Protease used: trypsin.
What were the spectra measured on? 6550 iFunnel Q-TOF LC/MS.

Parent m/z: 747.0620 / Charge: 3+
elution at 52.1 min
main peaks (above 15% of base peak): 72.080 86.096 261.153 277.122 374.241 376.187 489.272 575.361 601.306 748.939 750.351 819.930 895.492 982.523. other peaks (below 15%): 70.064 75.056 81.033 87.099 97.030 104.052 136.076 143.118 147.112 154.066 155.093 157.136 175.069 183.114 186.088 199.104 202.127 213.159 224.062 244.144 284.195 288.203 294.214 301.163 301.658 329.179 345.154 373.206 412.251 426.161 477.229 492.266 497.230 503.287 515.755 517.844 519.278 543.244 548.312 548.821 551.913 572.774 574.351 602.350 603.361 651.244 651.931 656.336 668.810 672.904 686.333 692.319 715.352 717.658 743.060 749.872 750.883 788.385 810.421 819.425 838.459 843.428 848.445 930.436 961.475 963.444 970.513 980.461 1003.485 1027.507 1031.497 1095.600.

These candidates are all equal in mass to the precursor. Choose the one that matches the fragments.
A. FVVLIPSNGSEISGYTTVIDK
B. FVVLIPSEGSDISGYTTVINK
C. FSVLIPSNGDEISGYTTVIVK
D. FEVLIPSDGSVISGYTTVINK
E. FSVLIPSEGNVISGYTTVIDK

Option D, FEVLIPSDGSVISGYTTVINK.

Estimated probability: 99%
Peak annotations:
  86.096 imm(L/I)
  982.523 y9
  489.272 b4
  261.153 y2
  72.080 imm(V)
  376.187 b3
  277.122 b2
  374.241 y3
  895.492 y8
  147.112 y1
  1095.600 y10
  602.350 b5
  136.076 imm(Y)
  87.099 imm(L/I) 13C
  543.244 PSDGSV internal
  70.064 imm(P)
  810.421 y16-18^2+
  838.459 y7
  819.425 y16^2+
  1027.507 b10-18
  548.312 y10^2+
  574.351 y5